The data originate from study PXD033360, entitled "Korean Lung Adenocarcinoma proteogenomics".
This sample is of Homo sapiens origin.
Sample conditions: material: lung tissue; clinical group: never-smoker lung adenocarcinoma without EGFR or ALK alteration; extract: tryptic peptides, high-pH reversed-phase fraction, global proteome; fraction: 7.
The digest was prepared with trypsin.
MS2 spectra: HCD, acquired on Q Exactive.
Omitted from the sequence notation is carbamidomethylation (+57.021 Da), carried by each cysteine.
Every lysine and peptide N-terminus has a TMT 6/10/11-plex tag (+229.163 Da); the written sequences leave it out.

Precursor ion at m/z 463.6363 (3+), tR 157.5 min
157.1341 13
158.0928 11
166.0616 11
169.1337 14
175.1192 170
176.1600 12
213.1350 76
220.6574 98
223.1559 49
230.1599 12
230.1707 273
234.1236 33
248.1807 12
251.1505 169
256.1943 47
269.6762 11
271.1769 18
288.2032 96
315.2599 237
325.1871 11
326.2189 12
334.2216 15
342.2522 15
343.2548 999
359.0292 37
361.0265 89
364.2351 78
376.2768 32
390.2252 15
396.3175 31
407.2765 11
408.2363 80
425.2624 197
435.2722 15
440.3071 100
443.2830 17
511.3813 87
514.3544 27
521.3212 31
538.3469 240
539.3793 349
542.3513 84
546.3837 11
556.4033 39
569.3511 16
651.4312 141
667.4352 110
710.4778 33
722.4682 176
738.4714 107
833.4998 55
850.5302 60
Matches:
* IPVQALLHLR (confidence 99%)
Formula: C62[13C]4H114N17[15N]O14; Monoisotopic mass: 1387.8866 Da; Matched intensity: 87%; Protein's organism: Homo sapiens; Observed mass: 1387.887 Da
Fragment annotation:
175.1192	y(1)
288.2032	y(2)
425.2624	y(3)
213.1350	y(3)(2+)
538.3469	y(4)
269.6762	y(4)(2+)
651.4312	y(5)
326.2189	y(5)(2+)
722.4682	y(6)
850.5302	y(7)
343.2548	b(1)
440.3071	b(2)
539.3793	b(3)
667.4352	b(4)
738.4714	b(5)
158.0928	y(1)-NH3
271.1769	y(2)-NH3
408.2363	y(3)-NH3
521.3212	y(4)-NH3
833.4998	y(7)-NH3
542.3513	b(8)-H2O(2+)
315.2599	a(1)
511.3813	a(3)
710.4778	a(5)
223.1559	internal-LH-CO
251.1505	internal-LH
325.1871	internal-PVQ
364.2351	internal-LLH
435.2722	internal-ALLH
230.1707	intact tag